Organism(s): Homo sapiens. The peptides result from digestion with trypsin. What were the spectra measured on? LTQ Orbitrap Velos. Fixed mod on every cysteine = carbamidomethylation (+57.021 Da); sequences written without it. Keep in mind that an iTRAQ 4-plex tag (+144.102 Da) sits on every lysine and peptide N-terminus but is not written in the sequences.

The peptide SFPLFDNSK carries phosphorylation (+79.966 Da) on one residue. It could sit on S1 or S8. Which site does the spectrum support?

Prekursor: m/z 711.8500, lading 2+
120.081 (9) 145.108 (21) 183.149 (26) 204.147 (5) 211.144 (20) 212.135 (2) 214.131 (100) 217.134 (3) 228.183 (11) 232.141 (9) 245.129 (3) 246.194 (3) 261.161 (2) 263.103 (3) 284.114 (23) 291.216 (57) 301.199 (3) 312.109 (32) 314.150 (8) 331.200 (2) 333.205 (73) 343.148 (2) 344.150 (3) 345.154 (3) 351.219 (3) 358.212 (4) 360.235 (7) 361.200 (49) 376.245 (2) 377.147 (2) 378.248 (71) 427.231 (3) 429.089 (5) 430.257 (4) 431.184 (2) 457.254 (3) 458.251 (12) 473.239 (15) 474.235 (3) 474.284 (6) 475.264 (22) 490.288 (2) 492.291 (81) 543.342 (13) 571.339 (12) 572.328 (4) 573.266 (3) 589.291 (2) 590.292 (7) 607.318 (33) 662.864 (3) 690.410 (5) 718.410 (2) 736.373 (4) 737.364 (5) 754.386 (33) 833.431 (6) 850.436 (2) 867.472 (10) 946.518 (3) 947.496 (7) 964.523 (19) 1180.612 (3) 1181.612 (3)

y2 at 378.248, y3 at 492.291 and y4 at 607.318: consistent with S1, not with S8. The residue carrying it is S1: S(ph)FPLFDNSK.

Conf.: 99%
Ion assignments: 120.081 = imm. F | 145.108 = tag ion | 183.149 = int. PL-CO | 211.144 = int. PL | 217.134 = int. FP-CO | 245.129 = int. FP | 261.161 = int. LF | 263.103 = int. FD | 284.114 = a1 | 291.216 = y1 | 312.109 = b1 | 358.212 = int. FPL | 360.235 = y2-H2O | 361.200 = b2-H3PO4 | 377.147 = int. FDN | 378.248 = y2 | 431.184 = a2 | 458.251 = b3-H3PO4 | 473.239 = int. PLFD | 474.284 = y3-H2O | 475.264 = y3-NH3 | 492.291 = y3 | 571.339 = b4-H3PO4 | 590.292 = y4-NH3 | 607.318 = y4 | 662.864 = precursor-H3PO4^2+ | 718.410 = b5-H3PO4 | 736.373 = y5-H2O | 737.364 = y5-NH3 | 754.386 = y5 | 833.431 = b6-H3PO4 | 867.472 = y6 | 946.518 = y7-H2O | 947.496 = y7-NH3 | 964.523 = y7